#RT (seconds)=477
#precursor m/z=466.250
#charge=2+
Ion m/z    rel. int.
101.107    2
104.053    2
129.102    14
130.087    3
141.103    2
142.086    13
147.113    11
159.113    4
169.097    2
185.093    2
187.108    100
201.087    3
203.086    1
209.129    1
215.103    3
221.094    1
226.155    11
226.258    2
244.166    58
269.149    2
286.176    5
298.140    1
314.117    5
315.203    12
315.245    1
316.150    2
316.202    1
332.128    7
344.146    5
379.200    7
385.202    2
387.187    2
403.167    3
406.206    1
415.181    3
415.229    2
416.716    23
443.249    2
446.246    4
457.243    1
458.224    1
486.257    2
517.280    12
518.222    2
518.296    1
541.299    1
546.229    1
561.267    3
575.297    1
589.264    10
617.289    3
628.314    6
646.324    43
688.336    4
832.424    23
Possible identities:
* VK[Carboxymethyl]EAMAPK (prob. 0.75)
* another sequence or form (prob. 0.25)
Precursor neutral mass: 930.485 Da
Peaks accounted for:
101.11	imm K
104.05	imm M
129.10	y1-H2O+
130.09	y1-NH3+
141.10	internal-AP-CO
147.11	y1+
169.10	internal-AP
201.09	internal-EA
203.09	internal-AM
226.16	y2-H2O+
244.17	y2+
269.15	b2-NH3+
286.18	b2+
298.14	internal-K[Carboxymethyl]E-H2O
314.12	internal-EAM-H2O
315.20	y3+
316.15	internal-K[Carboxymethyl]E
332.13	internal-EAM
387.19	internal-K[Carboxymethyl]EA
403.17	internal-EAMA
416.72	y7++
446.25	y4+
457.24	precursor-H2O++
486.26	b4+
517.28	y5+
628.31	y6-H2O+
646.32	y6+
688.34	b6+
832.42	y7+

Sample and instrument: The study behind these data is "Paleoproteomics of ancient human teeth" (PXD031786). The origin of the sample is Homo sapiens. Metaproteomes of ancient human teeth from historic sites were characterised by shotgun proteomics to identify human and microbial proteins and their origins. Several teeth were each analysed as multiple sub-samples, using an iterative database search strategy. Sample details: material: ancient tooth. The peptides result from digestion with trypsin. Acquisition was done on Orbitrap Exploris 480.